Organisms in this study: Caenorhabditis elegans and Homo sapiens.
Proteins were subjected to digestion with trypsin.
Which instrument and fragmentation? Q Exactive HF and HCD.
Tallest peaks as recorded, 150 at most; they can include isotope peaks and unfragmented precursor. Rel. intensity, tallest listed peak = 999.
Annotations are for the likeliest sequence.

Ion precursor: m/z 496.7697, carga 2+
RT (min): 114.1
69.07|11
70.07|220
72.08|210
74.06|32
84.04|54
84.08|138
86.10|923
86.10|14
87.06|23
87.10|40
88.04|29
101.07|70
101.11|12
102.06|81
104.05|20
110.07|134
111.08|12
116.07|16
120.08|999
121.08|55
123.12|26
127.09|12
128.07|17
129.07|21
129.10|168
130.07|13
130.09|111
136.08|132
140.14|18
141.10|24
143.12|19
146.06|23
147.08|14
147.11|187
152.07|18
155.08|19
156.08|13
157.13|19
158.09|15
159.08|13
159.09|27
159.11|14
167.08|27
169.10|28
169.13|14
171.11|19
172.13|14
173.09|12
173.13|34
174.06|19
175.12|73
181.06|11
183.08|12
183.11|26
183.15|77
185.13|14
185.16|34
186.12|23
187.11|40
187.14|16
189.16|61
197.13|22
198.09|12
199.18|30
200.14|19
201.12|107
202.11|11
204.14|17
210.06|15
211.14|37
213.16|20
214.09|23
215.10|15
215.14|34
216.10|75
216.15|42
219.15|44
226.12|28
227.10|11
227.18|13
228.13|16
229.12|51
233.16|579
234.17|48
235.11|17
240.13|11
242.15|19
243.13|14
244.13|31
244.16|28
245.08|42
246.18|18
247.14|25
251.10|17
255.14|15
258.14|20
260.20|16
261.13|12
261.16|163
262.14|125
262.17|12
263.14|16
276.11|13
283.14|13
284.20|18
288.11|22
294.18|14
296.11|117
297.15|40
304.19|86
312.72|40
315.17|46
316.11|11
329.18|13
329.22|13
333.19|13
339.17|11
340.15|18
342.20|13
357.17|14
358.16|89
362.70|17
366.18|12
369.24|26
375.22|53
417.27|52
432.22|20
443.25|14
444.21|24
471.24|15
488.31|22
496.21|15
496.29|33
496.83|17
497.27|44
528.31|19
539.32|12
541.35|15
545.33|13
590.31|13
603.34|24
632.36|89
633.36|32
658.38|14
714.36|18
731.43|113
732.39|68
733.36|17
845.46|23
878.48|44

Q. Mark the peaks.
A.
147.11 y1 +K
262.14 y2 +D
375.22 y3 +I
488.31 y4 +L
603.34 y5 +D
732.39 y6 +E
845.46 y7 +L
261.16 b2 +FL
129.10 y1-H2O
130.09 y1-NH3
244.13 y2-H2O
714.36 y6-H2O
233.16 a2
199.18 int. LI-CO
201.12 int. DL-CO
215.14 int. LE-CO
227.18 int. LI
229.12 int. DL
243.13 int. LE
245.08 int. ED
340.15 int. LED-H2O
342.20 int. DLI
358.16 int. LED
471.24 int. LEDL
84.04 immonium E-H2O
84.08 immonium K-NH3
86.10 immonium L/I
88.04 immonium D
101.11 immonium K
102.06 immonium E
120.08 immonium F
87.10 immonium L/I+i
121.08 immonium F+i
234.17 a2+i
263.14 y2+i

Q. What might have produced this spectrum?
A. FLEDLIDK
Certainty: near certain

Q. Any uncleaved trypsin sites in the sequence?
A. None present.

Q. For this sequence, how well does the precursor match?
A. We calculate m/z 496.7686, so the error is +2.2 ppm.